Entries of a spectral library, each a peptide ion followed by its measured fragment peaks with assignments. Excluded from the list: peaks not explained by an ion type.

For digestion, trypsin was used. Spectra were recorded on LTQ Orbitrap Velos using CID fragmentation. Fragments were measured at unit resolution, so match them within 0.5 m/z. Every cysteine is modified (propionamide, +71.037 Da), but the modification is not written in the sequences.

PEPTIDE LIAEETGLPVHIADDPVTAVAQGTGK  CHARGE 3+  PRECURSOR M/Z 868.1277
561.34, 16 [y6]
660.41, 15 [y7]
730.51, 7 [b14^2+]
731.44, 10 [y8]
788.13, 15 [b15^2+]
790.34, 13 [y16^2+]
809.47, 9 [b8-18]
827.41, 27 [b8]
828.48, 9 [b8 M+1]
832.54, 27 [y9]
833.49, 11 [y9 M+1]
879.65, 12 [y18-18^2+]
888.71, 83 [y18^2+]
936.77, 8 [b18^2+]
945.07, 10 [y19^2+]
972.23, 13 [b19^2+]
973.73, 48 [y20^2+]
1021.86, 13 [b20^2+]
1024.28, 46 [y21^2+]
1028.63, 26 [y11]
1029.71, 12 [y11 M+1]
1088.78, 37 [y22^2+]
1143.67, 11 [y12]
1144.58, 10 [y12 M+1]
1153.29, 29 [y23^2+]
1188.86, 100 [y24^2+]
1200.44, 10 [b24^2+]
1258.68, 10 [y13]
1329.73, 7 [y14]
Certainty: almost certain

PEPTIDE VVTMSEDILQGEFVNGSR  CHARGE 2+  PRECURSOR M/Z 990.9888
433.28, 16 [y4]
532.40, 16 [y5]
679.39, 57 [y6]
762.37, 16 [b7]
808.56, 15 [y7]
841.50, 5 [y15^2+]
847.60, 9 [a8]
857.48, 20 [b8-18]
865.46, 100 [y8]
866.58, 5 [y8 M+1]
875.47, 26 [b8]
892.08, 9 [y16^2+]
970.52, 19 [b9-18]
975.55, 20 [y9-18]
976.54, 21 [y9-17]
1089.73, 5 [y10-17]
1098.72, 10 [b10-18]
1106.65, 50 [y10]
1116.70, 29 [b10]
1173.74, 14 [b11]
1219.74, 10 [y11]
1284.71, 10 [b12-18]
1302.69, 24 [b12]
1334.80, 15 [y12]
1449.87, 18 [b13]
1463.86, 5 [y13]
1530.84, 6 [b14-18]
1548.82, 30 [b14]
1550.87, 9 [y14]
1662.87, 14 [b15]
1806.83, 5 [b17]
Certainty: almost certain